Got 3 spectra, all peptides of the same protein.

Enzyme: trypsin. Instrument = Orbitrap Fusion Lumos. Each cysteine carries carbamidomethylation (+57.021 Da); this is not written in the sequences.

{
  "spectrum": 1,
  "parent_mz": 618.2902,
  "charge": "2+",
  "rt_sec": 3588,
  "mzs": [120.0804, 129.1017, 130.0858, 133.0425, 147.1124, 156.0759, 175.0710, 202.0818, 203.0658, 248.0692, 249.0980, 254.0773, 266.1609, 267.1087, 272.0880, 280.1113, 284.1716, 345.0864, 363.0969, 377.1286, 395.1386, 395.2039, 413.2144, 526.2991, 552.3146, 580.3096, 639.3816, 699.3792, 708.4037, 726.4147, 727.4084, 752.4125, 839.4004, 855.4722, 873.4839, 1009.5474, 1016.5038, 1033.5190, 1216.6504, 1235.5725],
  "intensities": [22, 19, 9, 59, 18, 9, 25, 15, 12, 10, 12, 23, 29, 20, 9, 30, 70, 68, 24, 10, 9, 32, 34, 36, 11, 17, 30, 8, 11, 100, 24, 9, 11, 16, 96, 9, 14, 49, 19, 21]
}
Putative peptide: DSCFSLIEHK [0.99]
Assigned peaks:
* 120.08 = imm F
* 129.10 = y1-H2O+
* 130.09 = y1-NH3+
* 133.04 = imm C(cam)
* 147.11 = y1+
* 175.07 = a2+
* 203.07 = b2+
* 248.07 = int(SC)
* 249.10 = int(EH-H2O)
* 266.16 = y2-H2O+
* 267.11 = int(EH)
* 284.17 = y2+
* 345.09 = b3-H2O+
* 363.10 = b3+
* 377.13 = int(SCF-H2O)
* 395.14 = int(SCF)
* 395.20 = y3-H2O+
* 413.21 = y3+
* 526.30 = y4+
* 639.38 = y5+
* 708.40 = y6-H2O+
* 726.41 = y6+
* 855.47 = y7-H2O+
* 873.48 = y7+
* 1033.52 = y8+
* 1235.57 = p+

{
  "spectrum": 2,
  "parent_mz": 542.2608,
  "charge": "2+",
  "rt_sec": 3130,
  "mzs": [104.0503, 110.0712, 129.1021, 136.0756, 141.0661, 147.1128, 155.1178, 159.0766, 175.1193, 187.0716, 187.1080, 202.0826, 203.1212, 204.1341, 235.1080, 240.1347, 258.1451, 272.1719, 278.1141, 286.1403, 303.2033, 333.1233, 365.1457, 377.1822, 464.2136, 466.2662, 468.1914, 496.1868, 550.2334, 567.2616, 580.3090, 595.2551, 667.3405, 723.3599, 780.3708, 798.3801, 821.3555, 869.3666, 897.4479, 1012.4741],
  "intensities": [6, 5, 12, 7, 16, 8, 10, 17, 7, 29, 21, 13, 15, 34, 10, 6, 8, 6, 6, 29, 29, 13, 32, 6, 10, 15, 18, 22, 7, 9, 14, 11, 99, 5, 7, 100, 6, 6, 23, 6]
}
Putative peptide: ADVMSNYVGK [0.99]
Assigned peaks:
* 129.10 = y1-H2O+
* 136.08 = imm Y
* 147.11 = y1+
* 159.08 = a2+
* 187.07 = b2+
* 187.11 = y2-NH3+
* 202.08 = int(SN)
* 204.13 = y2+
* 258.15 = a3+
* 278.11 = int(NY)
* 286.14 = b3+
* 303.20 = y3+
* 333.12 = int(MSN)
* 365.15 = int(SNY)
* 377.18 = int(NYV)
* 464.21 = int(SNYV)
* 466.27 = y4+
* 496.19 = int(MSNY)
* 580.31 = y5+
* 667.34 = y6+
* 780.37 = y7-H2O+
* 798.38 = y7+
* 897.45 = y8+
* 1012.47 = y9+

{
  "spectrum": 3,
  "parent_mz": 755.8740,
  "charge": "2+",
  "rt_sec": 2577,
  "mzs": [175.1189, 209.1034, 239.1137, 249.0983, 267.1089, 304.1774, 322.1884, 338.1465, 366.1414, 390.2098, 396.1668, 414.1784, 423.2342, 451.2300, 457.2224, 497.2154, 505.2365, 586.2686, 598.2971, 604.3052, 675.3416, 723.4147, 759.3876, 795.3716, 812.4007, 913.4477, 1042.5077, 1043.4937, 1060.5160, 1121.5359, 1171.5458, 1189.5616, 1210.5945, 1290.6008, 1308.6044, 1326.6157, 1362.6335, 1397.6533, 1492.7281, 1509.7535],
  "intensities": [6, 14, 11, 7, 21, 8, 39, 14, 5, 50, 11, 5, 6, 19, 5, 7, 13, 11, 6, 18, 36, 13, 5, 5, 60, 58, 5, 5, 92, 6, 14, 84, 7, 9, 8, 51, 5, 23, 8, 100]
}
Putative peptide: IAHEFTHAVDASGR [0.99]
Assigned peaks:
* 175.12 = y1+
* 209.10 = int(AH)
* 239.11 = int(TH)
* 249.10 = int(HE-H2O)
* 267.11 = int(HE)
* 304.18 = b3-H2O+
* 322.19 = b3+
* 338.15 = int(AHE)
* 390.21 = y4+
* 396.17 = int(HEF-H2O)
* 414.18 = int(HEF)
* 423.23 = a4+
* 451.23 = b4+
* 457.22 = int(FTHA)
* 505.24 = y5+
* 598.30 = b5+
* 604.31 = y6+
* 675.34 = y7+
* 795.37 = y8-NH3+
* 812.40 = y8+
* 913.45 = y9+
* 1042.51 = y10-H2O+
* 1043.49 = y10-NH3+
* 1060.52 = y10+
* 1121.54 = b10+
* 1171.55 = y11-H2O+
* 1189.56 = y11+
* 1308.60 = y12-H2O+
* 1326.62 = y12+
* 1397.65 = y13+

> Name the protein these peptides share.
Peptidase M13 C-terminal domain-containing protein (g.26127, A0A1B6EU82, Cuerna arida).

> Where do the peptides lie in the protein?
DSCFSLIEHK (283-292), ADVMSNYVGK (393-402), IAHEFTHAVDASGR (463-476).

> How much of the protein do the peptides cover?
34 of its 633 residues (5%).